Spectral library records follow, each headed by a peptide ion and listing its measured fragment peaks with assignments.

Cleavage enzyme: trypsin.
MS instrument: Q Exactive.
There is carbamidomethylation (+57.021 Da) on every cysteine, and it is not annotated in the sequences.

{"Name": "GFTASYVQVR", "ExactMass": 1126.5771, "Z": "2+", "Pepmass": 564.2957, "peaks": [[751.410, 999, "y6"], [120.081, 704, "immonium F"], [177.102, 599, "a2"], [822.445, 444, "y7"], [201.123, 409], [923.493, 402, "y8"], [175.119, 345, "y1"], [664.379, 340, "y5"], [501.312, 310, "y4"], [288.135, 304, "b3-H2O"], [171.149, 263], [205.097, 259, "b2"], [129.102, 249], [434.726, 239], [868.448, 229], [199.145, 226], [331.175, 185], [145.097, 177, "int(TA-CO)"], [147.113, 165], [402.247, 156, "y3"], [306.146, 143, "b3"], [136.076, 135, "immonium Y"], [173.092, 130, "int(TA)"], [828.443, 125], [130.086, 125], [101.071, 124, "immonium Q"], [816.453, 118], [745.416, 103], [110.071, 101], [771.387, 97], [233.165, 58], [183.076, 57], [929.540, 57], [186.088, 56], [385.219, 55, "y3-NH3"], [183.150, 52], [200.103, 52], [611.365, 51], [231.114, 50, "int(FT-H2O)"], [155.081, 47, "int(TA-H2O)"], [274.187, 47, "y2"], [141.103, 44], [185.129, 43], [229.119, 43], [157.134, 43], [453.248, 41, "y8-H2O++"], [158.092, 41, "y1-NH3"], [646.353, 41], [729.343, 40], [104.053, 38], [127.086, 37], [258.091, 37], [249.124, 36, "int(FT)"], [234.146, 36], [129.066, 36], [338.183, 35], [498.276, 33], [514.312, 33], [775.364, 32], [228.135, 32, "int(VQ)"], [102.056, 31], [592.676, 30], [242.113, 30], [262.253, 29]]}
P(correct): 0.99